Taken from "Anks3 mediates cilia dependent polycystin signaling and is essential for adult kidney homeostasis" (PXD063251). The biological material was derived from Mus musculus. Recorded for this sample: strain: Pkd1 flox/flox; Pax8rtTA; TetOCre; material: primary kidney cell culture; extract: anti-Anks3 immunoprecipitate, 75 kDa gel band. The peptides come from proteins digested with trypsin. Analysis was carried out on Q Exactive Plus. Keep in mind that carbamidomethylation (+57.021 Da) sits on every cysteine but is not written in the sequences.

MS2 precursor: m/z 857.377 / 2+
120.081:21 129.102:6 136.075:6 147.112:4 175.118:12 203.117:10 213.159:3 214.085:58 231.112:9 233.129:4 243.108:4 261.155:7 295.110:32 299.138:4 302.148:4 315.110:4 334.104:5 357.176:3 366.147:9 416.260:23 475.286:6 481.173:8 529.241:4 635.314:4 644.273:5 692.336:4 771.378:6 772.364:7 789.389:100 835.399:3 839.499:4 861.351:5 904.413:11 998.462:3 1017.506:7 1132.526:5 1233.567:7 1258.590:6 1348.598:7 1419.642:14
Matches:
1. FM(ox)ADTDLDPGCTLNK - secure, 99%
PTMs: oxidation on M2
Formula: C71H112N18O27S2
Calculated mass: 1712.7386 Da
Matched intensity: 65%
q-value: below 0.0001
Species: Mus musculus
Measured neutral mass: 1712.739 Da
Order not fixed by the main ion series: F1-M2, T12-L13
Labelled peaks:
120.081 21 imm F
129.102 6 y1-H2O
136.075 6 n/a
147.112 4 y1
175.118 12 n/a
203.117 10 n/a
213.159 3 n/a
214.085 58 n/a
231.112 9 b2-CH4SO
233.129 4 n/a
243.108 4 n/a
261.155 7 y2
295.110 32 b2
299.138 4 n/a
302.148 4 b3-CH4SO
315.110 4 int. PGC
334.104 5 int. M(ox)AD
357.176 3 n/a
366.147 9 b3
416.260 23 n/a
475.286 6 y4
481.173 8 b4
529.241 4 int. PGCTL
635.314 4 y5
644.273 5 n/a
692.336 4 y6
771.378 6 y7-H2O
772.364 7 y7-NH3
789.389 100 y7
835.399 3 n/a
839.499 4 n/a
861.351 5 n/a
904.413 11 y8
998.462 3 n/a
1017.506 7 y9
1132.526 5 y10
1233.567 7 y11
1258.590 6 n/a
1348.598 7 y12
1419.642 14 y13